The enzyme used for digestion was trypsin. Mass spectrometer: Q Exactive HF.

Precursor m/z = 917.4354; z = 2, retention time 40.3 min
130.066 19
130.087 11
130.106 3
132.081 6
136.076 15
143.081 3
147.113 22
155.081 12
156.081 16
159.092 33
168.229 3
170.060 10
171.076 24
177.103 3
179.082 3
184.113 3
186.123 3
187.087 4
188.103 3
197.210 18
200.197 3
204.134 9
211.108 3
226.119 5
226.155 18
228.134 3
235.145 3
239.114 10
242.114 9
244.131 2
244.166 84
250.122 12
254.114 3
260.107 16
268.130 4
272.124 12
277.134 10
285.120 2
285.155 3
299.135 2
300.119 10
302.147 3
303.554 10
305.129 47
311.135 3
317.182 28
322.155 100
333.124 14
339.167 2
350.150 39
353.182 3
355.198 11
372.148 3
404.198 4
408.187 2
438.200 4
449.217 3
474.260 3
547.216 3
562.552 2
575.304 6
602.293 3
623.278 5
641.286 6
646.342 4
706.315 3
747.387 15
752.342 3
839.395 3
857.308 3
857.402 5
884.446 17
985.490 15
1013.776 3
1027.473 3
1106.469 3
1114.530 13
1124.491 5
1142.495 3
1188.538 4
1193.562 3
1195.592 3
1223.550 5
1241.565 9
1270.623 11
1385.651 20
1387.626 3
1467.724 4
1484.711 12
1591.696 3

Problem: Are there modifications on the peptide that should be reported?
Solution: None.

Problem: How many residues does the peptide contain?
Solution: Residue count: 16.

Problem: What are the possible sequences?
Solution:
- WYVDGVETHTATTEPK (very strong)

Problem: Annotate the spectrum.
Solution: y_1-NH3 130.087 | immonium Y 136.076 | y_1 147.113 | immonium W 159.092 | y_2-H2O 226.155 | TH internal 239.114 | y_2 244.166 | VDG internal 272.124 | a_2 322.155 | b_2 350.150 | y_3-H2O 355.198 | b_3 449.217 | y_4 474.260 | y_5 575.304 | y_6 646.342 | y_7 747.387 | y_8 884.446 | y_9 985.490 | y_10 1114.530 | b_10 1188.538 | y_11-H2O 1195.592 | b_11-H2O 1241.565 | y_12 1270.623 | y_13 1385.651 | y_14 1484.711

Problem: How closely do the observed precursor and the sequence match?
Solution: Expected m/z 917.4363; deviation -1.0 ppm.